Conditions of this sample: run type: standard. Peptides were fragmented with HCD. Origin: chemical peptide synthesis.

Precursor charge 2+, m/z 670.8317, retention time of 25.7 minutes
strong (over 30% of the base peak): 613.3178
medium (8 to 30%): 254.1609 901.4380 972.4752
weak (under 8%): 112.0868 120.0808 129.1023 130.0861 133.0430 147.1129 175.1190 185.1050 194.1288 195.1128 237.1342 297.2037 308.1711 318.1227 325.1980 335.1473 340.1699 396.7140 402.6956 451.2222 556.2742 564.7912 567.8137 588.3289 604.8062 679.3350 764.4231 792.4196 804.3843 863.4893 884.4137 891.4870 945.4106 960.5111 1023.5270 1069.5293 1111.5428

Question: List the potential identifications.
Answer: DPRAPPC(+57.02)LVC(+57.02)R, probability 0.99

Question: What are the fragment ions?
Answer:
| m/z | ion |
|---|---|
| 112.0868 | R-NH3 immonium |
| 133.0430 | C(cam) immonium |
| 175.1190 | y1 |
| 195.1128 | internal-PP |
| 254.1609 | internal-PR |
| 318.1227 | y2-NH3 |
| 325.1980 | internal-PRA |
| 335.1473 | y2 |
| 402.6956 | y6²⁺ |
| 451.2222 | y7²⁺ |
| 556.2742 | y9-NH3²⁺ |
| 564.7912 | y9²⁺ |
| 604.8062 | y10-NH3²⁺ |
| 613.3178 | y10²⁺ |
| 679.3350 | internal-PRAPPC(+57.02) |
| 804.3843 | y6 |
| 884.4137 | y7-NH3 |
| 901.4380 | y7 |
| 972.4752 | y8 |
| 1111.5428 | y9-NH3 |

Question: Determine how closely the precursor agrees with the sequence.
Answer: Expected m/z 670.8317; deviation 0.0 ppm.

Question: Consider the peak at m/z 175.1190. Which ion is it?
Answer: Peak at m/z 175.1190, assigned y1: the last residue (R), charge 1+.